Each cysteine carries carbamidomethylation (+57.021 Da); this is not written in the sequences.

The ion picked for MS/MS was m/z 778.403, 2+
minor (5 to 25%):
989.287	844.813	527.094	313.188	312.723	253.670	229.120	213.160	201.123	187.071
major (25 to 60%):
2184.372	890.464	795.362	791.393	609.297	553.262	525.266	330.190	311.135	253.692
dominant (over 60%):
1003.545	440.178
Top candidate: (-17.03)-QAQEIIVDLADMVK
Certainty: 0.90
Other possibilities: none
PTMs: cyclisation to pyroglutamate on the N-terminus; Chemical formula: C68H114N16O23S; Theoretical neutral mass: 1554.7963 Da; Cleavages seen: 5 of 13; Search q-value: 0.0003; Protein's organism: Nematostella vectensis; Precursor neutral mass: 1554.791 Da; Residues the ladder does not order: Q1-Q3, D8-K14
Peak annotations:
187.071	internal AD
213.160	internal IV
311.135	b3
440.178	b4
525.266	a5
553.262	b5
791.393	y7
890.464	y8
1003.545	y9

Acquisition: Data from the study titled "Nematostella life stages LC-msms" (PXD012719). The sample was prepared from Nematostella vectensis. The enzyme used for digestion was trypsin. The instrument was Q Exactive. Fragments with a clear isotope pattern were recalculated as singly charged ions.